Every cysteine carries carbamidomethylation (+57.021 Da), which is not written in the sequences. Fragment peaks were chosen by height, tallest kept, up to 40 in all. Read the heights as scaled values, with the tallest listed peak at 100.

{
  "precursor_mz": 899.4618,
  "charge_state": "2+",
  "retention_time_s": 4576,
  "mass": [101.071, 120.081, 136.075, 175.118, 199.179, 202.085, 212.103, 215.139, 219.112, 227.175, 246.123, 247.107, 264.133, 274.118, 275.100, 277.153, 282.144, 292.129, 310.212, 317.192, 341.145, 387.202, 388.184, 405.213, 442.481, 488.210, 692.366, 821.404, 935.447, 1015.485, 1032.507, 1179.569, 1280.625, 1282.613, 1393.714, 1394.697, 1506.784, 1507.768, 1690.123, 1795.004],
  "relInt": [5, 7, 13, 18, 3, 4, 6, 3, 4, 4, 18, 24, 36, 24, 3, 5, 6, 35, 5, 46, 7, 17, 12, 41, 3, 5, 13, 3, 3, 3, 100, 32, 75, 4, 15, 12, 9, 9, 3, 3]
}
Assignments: a_1 at 101.071, Imm-F at 120.081, Imm-Y at 136.075, y_1 at 175.118, internal-LI-CO at 199.179, internal-PN at 212.103, internal-IT at 215.139, internal-LI at 227.175, a_2 at 264.133, b_2-H2O at 274.118, b_2-NH3 at 275.100, internal-YL at 277.153, b_2 at 292.129, y_3 at 317.192, internal-PNE at 341.145, b_3-H2O at 387.202, b_3-NH3 at 388.184, b_3 at 405.213, internal-FPNE at 488.210, y_6 at 692.366, y_7 at 821.404, y_8 at 935.447, y_9-NH3 at 1015.485, y_9 at 1032.507, y_10 at 1179.569, y_11 at 1280.625, y_12 at 1393.714, y_13 at 1506.784
Putative peptide: QYLITFPNEFLDAAR, probability 99%
PTMs: none
Calculated mass: 1796.9097 Da
Mass error: -0.4 ppm
Backbone bonds with an ion: 10 of 14
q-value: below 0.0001
Order not fixed by the main ion series: Q1-Y2, F10-D12

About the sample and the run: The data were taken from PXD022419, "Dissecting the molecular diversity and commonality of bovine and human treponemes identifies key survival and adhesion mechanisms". Sample details: material: cell pellet. The sample was digested using trypsin. Mass spectrometer used: Q Exactive.